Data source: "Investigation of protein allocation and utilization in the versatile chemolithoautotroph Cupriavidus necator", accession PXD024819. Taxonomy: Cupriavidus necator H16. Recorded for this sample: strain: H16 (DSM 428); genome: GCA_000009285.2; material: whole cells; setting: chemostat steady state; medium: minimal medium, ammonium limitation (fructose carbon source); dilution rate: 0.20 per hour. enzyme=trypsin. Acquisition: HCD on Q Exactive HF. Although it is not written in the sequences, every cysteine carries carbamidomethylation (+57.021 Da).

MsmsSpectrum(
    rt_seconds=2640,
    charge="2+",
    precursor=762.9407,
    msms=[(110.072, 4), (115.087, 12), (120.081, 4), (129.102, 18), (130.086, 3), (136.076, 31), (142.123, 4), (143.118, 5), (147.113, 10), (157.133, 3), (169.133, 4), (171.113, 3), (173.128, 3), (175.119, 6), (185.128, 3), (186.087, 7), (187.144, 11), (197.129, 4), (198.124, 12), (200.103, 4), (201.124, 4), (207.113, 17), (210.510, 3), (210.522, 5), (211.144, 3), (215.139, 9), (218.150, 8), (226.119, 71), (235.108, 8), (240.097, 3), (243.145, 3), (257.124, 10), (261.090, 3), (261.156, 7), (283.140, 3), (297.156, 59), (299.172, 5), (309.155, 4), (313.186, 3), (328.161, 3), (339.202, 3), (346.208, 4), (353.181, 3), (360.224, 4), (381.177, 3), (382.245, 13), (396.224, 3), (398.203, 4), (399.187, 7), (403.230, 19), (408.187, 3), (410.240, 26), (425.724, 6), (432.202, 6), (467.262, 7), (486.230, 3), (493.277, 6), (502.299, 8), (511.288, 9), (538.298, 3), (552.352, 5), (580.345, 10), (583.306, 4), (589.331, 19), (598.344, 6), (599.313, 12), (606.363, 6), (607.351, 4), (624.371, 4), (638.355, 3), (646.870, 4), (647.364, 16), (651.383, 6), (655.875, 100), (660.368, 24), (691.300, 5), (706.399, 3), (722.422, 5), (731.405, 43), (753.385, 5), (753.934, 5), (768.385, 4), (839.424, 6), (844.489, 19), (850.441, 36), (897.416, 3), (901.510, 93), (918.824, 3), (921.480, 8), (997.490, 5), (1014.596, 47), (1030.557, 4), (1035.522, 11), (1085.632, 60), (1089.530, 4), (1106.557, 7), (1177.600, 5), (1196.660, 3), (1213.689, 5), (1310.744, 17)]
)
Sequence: LTPQALGLAASVGQAK, secure
PTMs: none
Calculated mass: 1523.8671 Da
Matched intensity: 71%
Bond coverage: 15 of 15
Measured neutral mass: 1523.867 Da
Annotated peaks:
y1-H2O: 129.10
y1-NH3: 130.09
internal LG-CO: 143.12
y1: 147.11
internal AL-CO: 157.13
internal LG: 171.11
internal AL: 185.13
internal GQ: 186.09
a2: 187.14
b2-H2O: 197.13
internal PQ-CO: 198.12
internal QA: 200.10
y2-NH3: 201.12
b2: 215.14
y2: 218.15
internal PQ: 226.12
internal GQA: 257.12
internal PQA: 297.16
internal QAL: 313.19
y3: 346.21
internal TPQA: 398.20
y4: 403.23
internal PQAL: 410.24
internal PQALG: 467.26
b5-H2O: 493.28
y5: 502.30
b5: 511.29
internal PQALGL: 580.35
y6: 589.33
y13-H2O^2+: 598.34
b6-H2O: 606.36
y13^2+: 607.35
b6: 624.37
y14-H2O^2+: 646.87
y14-NH3^2+: 647.36
y14^2+: 655.88
y7: 660.37
y15^2+: 706.40
y8: 731.41
precursor-H2O^2+: 753.93
y9: 844.49
y10: 901.51
y11: 1014.60
y12: 1085.63
y13-NH3: 1196.66
y13: 1213.69
y14: 1310.74